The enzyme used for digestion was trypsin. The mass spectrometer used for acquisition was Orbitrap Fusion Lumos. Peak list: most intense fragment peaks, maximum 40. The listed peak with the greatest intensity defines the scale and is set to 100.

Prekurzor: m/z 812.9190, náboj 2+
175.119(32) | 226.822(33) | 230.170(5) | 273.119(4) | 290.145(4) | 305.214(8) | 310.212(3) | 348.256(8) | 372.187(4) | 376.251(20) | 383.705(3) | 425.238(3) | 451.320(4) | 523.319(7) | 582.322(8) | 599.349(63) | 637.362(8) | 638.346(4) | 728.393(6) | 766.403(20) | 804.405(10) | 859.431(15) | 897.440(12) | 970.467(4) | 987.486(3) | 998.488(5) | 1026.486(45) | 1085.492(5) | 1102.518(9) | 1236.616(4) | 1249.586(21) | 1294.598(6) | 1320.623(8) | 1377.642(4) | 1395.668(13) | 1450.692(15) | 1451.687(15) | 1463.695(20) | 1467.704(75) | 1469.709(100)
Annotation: 175.12 [y1 +R], 290.15 [y2 +D], 599.35 [y5 +PIV], 728.39 [y6 +Q[+0.9840]], 859.43 [y7 +M], 1102.52 [y9 +NE], 1249.59 [y10 +F], 376.25 [b1 +[+304.2071]-A], 523.32 [b2 +F], 637.36 [b3 +N], 766.40 [b4 +E], 897.44 [b5 +M], 1026.49 [b6 +Q[+0.9840]], 1236.62 [b8 +PI], 273.12 [y2-NH3], 372.19 [y3-NH3], 582.32 [y5-NH3], 970.47 [y8-H2O], 1085.49 [y9-NH3], 348.26 [a1], 998.49 [a6], 804.41 [precursor-NH3++], 310.21 [int. PIV], 425.24 [int. PIVD], 305.21 [cleaved tag]
Top candidate: [+304.2071]-AFNEMQ[+0.9840]PIVDR
Chance of being right: 0.99
Other possibilities: none found
PTMs: a TMTpro tag on the N-terminus and deamidation on Q6
Molecular formula: C65[13C]7H114N16[15N]2O22S
Calculated mass: 1623.8251 Da
Matched intensity: 51%
Bond coverage: 9 of 10
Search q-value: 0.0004